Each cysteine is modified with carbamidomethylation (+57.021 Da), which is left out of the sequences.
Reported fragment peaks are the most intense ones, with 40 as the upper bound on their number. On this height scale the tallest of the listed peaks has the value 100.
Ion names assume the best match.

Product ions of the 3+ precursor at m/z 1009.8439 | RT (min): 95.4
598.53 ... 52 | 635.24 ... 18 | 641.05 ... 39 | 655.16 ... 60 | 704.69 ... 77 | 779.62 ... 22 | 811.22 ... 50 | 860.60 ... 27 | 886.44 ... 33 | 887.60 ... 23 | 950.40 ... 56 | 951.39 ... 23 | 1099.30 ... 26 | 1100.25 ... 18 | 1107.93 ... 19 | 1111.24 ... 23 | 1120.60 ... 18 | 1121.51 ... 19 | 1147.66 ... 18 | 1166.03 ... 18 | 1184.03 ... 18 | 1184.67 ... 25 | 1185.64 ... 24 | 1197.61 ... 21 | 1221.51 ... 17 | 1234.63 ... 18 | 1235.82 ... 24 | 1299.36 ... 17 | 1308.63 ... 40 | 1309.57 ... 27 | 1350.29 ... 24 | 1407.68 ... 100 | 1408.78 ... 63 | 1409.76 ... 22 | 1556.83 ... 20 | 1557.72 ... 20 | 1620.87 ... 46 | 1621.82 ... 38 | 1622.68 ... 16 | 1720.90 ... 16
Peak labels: b11^2 at 598.53; y5 at 635.24; b12^2 or y11^2 at 655.16; b13^2 at 704.69; y15^2 at 811.22; b17^2 or y16^2 at 860.60; y7 at 950.40; y7 13C at 951.39; y20^2 at 1099.30; y9 at 1120.60; y22^2 at 1184.03; y10 at 1221.51; y23^2 at 1234.63; y24^2 at 1299.36; y11 or b12 at 1308.63; b13 at 1407.68; b13 13C at 1408.78; y15 at 1620.87; y15 13C at 1621.82
Sequences that fit: {"DLTTETGIHRAIVPSGASTGIWEALEM(+15.99)R": "90%"}
Chemical formula: C130H211N37O44S; Calculated mass: 3026.5131 Da; Explained intensity: 62%; Bond coverage: 10 of 27; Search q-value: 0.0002; Protein: Enolase 1-1 (eno101, P40370); Position in protein: 23-50; Taxon: Schizosaccharomyces pombe; Precursor neutral mass: 3026.510 Da; Order not shown by the fragments: D1-T4, G7-I8, H9-A11, I12-V13, P14-S18, G20-I21, W22-E23, A24-R28

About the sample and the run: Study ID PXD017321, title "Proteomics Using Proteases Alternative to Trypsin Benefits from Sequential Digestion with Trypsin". Derived from Schizosaccharomyces pombe OY26. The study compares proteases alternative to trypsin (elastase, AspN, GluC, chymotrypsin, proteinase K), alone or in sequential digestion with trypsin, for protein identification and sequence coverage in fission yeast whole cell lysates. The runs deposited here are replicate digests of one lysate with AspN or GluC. Sample conditions: strain: oy26; material: whole cell lysate; extract: in-gel digest with AspN. The digestion used Asp-N. MS instrument: LTQ Orbitrap Elite | fragmentation: CID. Fragments were measured at unit resolution, so match them within 0.5 m/z.